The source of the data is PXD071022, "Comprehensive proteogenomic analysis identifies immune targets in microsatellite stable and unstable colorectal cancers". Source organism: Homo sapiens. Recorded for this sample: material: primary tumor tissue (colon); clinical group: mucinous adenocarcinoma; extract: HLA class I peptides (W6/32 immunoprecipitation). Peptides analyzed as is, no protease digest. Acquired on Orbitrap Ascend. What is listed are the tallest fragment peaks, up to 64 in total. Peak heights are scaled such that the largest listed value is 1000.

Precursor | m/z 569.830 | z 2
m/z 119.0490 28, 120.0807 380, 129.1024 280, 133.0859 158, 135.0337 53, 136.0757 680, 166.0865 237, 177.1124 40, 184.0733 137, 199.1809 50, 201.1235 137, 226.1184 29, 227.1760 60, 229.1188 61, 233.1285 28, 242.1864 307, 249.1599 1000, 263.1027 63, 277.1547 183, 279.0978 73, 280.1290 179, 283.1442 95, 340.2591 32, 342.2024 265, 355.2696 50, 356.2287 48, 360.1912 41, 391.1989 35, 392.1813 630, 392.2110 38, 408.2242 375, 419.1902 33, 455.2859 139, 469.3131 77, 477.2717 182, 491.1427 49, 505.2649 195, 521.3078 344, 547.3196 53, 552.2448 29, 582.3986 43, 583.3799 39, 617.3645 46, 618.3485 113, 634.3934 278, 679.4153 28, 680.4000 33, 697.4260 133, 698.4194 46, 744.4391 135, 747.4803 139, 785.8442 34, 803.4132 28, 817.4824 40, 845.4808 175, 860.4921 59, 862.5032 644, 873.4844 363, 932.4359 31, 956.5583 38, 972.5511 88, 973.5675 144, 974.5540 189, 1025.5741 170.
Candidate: LYDIILKNF
Confidence in the match: 0.99
Modified residues: none
Elemental formula: C56H87N11O14
Calculated monoisotopic mass: 1137.6434 Da
Intensity explained: 76%
Cleavages seen: 8 of 8
Protein match: Proteasome activator complex subunit 1 (PSME1, Q06323)
Measured neutral mass: 1137.645 Da
Assignments: [(120.0807, "immonium F"), (136.0757, "immonium Y"), (166.0865, "y1"), (199.1809, "internal II-CO"), (201.1235, "internal DI-CO"), (227.1760, "internal II"), (229.1188, "internal DI"), (242.1864, "internal LK"), (249.1599, "a2"), (263.1027, "y2-NH3"), (277.1547, "b2"), (279.0978, "internal YD"), (280.1290, "y2"), (340.2591, "internal IIL"), (342.2024, "internal DII"), (355.2696, "internal ILK"), (356.2287, "internal LKN"), (391.1989, "y3-NH3"), (392.1813, "b3"), (408.2242, "y3"), (455.2859, "internal DIIL"), (469.3131, "internal ILKN"), (477.2717, "a4"), (505.2649, "b4"), (521.3078, "y4"), (617.3645, "y5-NH3"), (618.3485, "b5"), (634.3934, "y5"), (747.4803, "y6"), (845.4808, "y7-NH3"), (862.5032, "y7"), (973.5675, "b8"), (1025.5741, "y8")]